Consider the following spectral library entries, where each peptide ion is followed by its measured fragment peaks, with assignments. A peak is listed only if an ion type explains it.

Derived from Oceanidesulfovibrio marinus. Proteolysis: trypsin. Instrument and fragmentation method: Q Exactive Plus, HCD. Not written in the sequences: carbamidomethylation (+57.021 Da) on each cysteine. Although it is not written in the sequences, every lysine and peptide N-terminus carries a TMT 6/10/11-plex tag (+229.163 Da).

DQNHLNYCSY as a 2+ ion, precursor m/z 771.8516
```
110.072: 92 immonium H
133.043: 121 immonium C(cam)
136.076: 84 immonium Y
182.081: 44 y1
220.075: 51 int. CS-CO
228.135: 39 int. LN
230.170: 81 intact tag
248.070: 118 int. CS
250.119: 73 int. NY-CO
269.114: 46 y2
278.114: 109 int. NY
324.102: 131 int. YC
345.197: 86 b1
411.134: 77 y3-H2O
419.224: 252 b5++
429.143: 142 y3
438.144: 87 int. NYC
467.242: 46 b6-H2O++
467.734: 92 b6-NH3++
473.257: 54 b2
476.247: 999 b6++
548.771: 48 b7-H2O++
557.779: 364 b7++
559.304: 41 a3
587.300: 268 b3
629.277: 37 b8-NH3++
637.794: 75 b8++
672.308: 42 b9-H2O++
672.799: 41 b9-NH3++
696.365: 72 a4
707.336: 109 b4-NH3
724.359: 445 b4
809.447: 58 a5
837.442: 193 b5
951.487: 119 b6
1114.548: 44 b7
```
Estimated probability: 90%

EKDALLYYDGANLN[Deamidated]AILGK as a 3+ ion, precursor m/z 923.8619
```
136.075: 122 immonium Y
230.170: 465 intact tag
300.155: 73 int. DAL
376.275: 364 y1
416.251: 562 b3++
433.297: 811 y2
451.770: 118 b4++
479.810: 69 y7++
508.312: 352 b5++
546.380: 942 y3
564.855: 766 b6++
646.386: 741 b7++
659.465: 611 y4
727.918: 260 b8++
730.502: 579 y5
785.431: 855 b9++
812.434: 150 y13-H2O++
813.943: 360 b10++
831.498: 120 b3
845.529: 999 y6
849.461: 473 b11++
906.483: 741 b12++
917.860: 71 p-H2O+++
918.188: 166 p-NH3+++
958.613: 213 y7
963.025: 300 b13++
1012.027: 70 b14-NH3++
1015.620: 105 b5
1020.537: 223 b14++
1047.546: 63 b15-NH3++
1056.054: 160 b15++
1072.654: 170 y8
1112.594: 69 b16++
1128.703: 171 b6
1200.713: 137 y10
1291.766: 129 b7
1315.742: 84 y11
1569.857: 66 b9
```
Estimated probability: 95%

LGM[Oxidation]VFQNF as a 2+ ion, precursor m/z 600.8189
```
101.072: 65 immonium Q
120.081: 999 immonium F
166.086: 121 y1
230.171: 318 intact tag
263.103: 120 y2-NH3
280.129: 87 y2
315.259: 78 a1
343.254: 212 b1
390.177: 52 y3-H2O
391.161: 45 y3-NH3
400.275: 42 b2
483.312: 53 b3-CH4SO
547.312: 279 b3
582.382: 95 b4-CH4SO
618.386: 109 a4
646.380: 481 b4
729.450: 84 b5-CH4SO
793.449: 151 b5
857.508: 61 b6-CH4SO
921.510: 46 b6
```
Estimated probability: 99%

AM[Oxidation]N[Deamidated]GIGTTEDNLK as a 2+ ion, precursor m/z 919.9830
```
230.170: 137 intact tag
273.212: 27 a1
301.207: 50 b1
376.275: 123 y1
384.244: 27 b2-CH4SO
448.242: 29 b2
466.252: 39 y6-NH3++
489.359: 32 y2
499.271: 248 b3-CH4SO
563.269: 244 b3
603.402: 156 y3
669.375: 19 b5-CH4SO
718.432: 29 y4
733.372: 21 b5
847.473: 11 y5
887.983: 999 p-CH4SO++
910.974: 53 p-H2O++
948.515: 21 y6
1106.591: 38 y8
1121.542: 15 b9
1172.564: 40 b10-CH4SO
1236.559: 37 b10
1276.694: 254 y10
1463.687: 11 b12
1474.750: 12 y12-CH4SO
```
Estimated probability: 99%

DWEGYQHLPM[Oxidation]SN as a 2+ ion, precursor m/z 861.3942
```
110.071: 378 immonium H
133.060: 18 y1
136.075: 51 immonium Y
202.081: 24 y2-H2O
217.100: 27 int. PM[Oxidation]-CO
220.092: 93 y2
223.155: 18 int. HL-CO
230.170: 78 intact tag
235.074: 33 int. M[Oxidation]S
245.095: 588 int. PM[Oxidation]
251.149: 25 int. HL
303.129: 40 y3-CH4SO
314.116: 23 int. PM[Oxidation]S-H2O
332.126: 161 int. PM[Oxidation]S
345.196: 116 b1
349.116: 34 y3-H2O
350.137: 25 int. EGY
367.127: 86 y3
400.181: 532 y4-CH4SO
446.169: 71 y4-H2O
447.152: 171 y4-NH3
464.180: 999 y4
503.279: 19 a2
513.265: 72 b2-H2O
531.275: 41 b2
564.256: 27 b7-H2O++
573.263: 387 b7++
577.264: 85 y5
629.805: 163 b8++
632.321: 20 a3
660.317: 102 b3
714.323: 28 y6
717.339: 72 b4
751.849: 33 b10++
829.393: 131 p-CH4SO++
852.404: 55 a5
852.878: 41 p-NH3++
880.402: 137 b5
980.466: 42 a6
1008.461: 428 b6
1117.525: 112 a7
1145.519: 478 b7
1230.607: 76 a8
1258.603: 332 b8
```
Estimated probability: 99%